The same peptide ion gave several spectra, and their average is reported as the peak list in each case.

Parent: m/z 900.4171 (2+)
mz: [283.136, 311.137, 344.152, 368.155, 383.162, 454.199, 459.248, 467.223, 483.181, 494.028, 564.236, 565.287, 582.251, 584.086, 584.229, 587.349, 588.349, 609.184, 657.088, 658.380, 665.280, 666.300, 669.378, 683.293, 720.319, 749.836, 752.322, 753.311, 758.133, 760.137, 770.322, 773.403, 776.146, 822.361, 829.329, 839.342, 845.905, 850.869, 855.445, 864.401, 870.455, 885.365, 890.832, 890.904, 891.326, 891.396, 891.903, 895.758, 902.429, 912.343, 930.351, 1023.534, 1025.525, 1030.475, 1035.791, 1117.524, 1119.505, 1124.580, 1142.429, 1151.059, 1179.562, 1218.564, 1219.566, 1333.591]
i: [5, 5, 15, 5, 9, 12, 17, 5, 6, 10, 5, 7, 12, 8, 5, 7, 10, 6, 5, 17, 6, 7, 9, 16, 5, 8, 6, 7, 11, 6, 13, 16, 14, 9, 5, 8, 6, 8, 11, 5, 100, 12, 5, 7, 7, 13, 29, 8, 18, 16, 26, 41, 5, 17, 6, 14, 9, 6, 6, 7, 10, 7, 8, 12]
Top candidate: VGFYDTSC(+57.02)PN(+0.98)AEALVR (very strong, 99%)
Elemental formula: C78H118N20O27S
Intensity explained: 53%
Protein's organism: Zea mays
Explained peaks:
y5: 587.35
y6: 658.38
y7: 773.40
y8: 870.46
y9: 1030.48
y10: 1117.52
y11: 1218.56
y12: 1333.59
y14++: 822.36
y15++: 850.87
b4: 467.22
b5: 582.25
b6: 683.29
b7: 770.32
b8: 930.35
b10: 1142.43
b5-H2O: 564.24
b6-H2O: 665.28
b7-H2O: 752.32
b8-H2O: 912.34
precursor-H2O++: 891.40
precursor-NH3++: 891.90
int FY-CO: 283.14
int FY: 311.14
int GFY: 368.16
int GFYD: 483.18
y11 13C: 1219.57

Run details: The sample was taken from Zea mays. Fragmentation | CID.